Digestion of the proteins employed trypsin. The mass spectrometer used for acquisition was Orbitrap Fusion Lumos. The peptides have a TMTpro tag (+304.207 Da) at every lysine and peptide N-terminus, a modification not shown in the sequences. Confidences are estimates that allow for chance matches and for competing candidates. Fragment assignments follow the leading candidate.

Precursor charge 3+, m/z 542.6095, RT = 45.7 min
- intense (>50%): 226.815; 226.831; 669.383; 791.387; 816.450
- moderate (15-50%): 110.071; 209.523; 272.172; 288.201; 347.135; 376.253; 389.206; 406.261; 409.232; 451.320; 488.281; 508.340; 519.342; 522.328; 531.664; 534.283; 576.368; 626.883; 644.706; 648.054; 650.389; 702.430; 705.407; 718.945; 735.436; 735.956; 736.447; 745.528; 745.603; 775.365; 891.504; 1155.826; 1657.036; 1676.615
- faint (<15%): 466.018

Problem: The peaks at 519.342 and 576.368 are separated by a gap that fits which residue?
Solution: The gap amounts to 57.026; the matching residue is glycine (G) at residue mass 57.021.

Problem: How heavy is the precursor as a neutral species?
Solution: (m/z − 1.00728) × 3 = 1624.807 Da.

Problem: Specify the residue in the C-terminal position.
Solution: Arginine, R.

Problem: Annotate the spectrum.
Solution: 288.201 = y2 +LR, 488.281 = y4 +AE, 406.261 = b1 +T, 519.342 = b2 +L, 576.368 = b3 +G, 705.407 = b4 +E

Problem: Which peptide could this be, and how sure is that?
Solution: TLGEM[Oxidation]NGDAELR 0.99

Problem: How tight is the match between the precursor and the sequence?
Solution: By calculation the m/z is 542.6090, which means an error of +0.9 ppm.

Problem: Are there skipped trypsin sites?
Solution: None present.

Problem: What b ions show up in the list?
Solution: b1, b2, b3 and b4.